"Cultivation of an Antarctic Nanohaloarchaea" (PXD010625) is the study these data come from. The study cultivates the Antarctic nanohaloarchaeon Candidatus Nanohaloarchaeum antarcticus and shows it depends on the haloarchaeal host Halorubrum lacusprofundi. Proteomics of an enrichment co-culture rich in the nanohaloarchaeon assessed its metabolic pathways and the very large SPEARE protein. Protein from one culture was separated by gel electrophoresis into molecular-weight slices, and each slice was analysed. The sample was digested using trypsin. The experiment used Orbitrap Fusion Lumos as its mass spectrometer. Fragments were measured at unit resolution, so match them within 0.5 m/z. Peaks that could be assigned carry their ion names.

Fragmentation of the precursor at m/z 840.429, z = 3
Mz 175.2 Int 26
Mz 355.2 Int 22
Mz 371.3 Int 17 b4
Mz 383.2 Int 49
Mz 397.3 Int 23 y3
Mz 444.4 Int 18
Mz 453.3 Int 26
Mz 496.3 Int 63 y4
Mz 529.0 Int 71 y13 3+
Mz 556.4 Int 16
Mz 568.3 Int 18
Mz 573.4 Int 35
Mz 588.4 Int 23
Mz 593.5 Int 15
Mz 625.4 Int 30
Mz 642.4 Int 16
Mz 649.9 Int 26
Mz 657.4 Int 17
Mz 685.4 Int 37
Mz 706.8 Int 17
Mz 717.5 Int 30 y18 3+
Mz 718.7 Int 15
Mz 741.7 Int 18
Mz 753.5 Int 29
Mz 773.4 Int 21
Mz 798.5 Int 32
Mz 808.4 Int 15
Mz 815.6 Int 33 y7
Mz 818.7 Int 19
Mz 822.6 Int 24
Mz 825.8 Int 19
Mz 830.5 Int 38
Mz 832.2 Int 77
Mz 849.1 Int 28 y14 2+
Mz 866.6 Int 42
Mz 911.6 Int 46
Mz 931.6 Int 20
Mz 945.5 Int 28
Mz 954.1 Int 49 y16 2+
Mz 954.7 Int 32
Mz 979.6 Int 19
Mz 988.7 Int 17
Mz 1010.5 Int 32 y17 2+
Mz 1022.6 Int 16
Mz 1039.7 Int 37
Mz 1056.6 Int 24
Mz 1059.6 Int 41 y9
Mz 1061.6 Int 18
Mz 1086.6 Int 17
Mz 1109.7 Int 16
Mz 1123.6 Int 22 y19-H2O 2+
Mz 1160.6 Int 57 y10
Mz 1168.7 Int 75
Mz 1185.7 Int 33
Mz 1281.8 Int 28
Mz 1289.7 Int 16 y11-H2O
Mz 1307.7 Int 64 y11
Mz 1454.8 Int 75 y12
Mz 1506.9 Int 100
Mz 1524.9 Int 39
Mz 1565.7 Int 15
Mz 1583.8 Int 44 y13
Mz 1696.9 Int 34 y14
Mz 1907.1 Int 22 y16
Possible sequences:
1. GVVDELPILEFFTDETMSVHLK - 99%
PTMs: none; Elemental formula: C115H179N25O36S; Theoretical neutral mass: 2518.2665 Da; Share of listed intensity explained: 35%; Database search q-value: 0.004; Measured neutral mass: 2518.265 Da; Order not fixed by the main ion series: G1-D4, P7-I8, D14-E15, T16-S18, H20-K22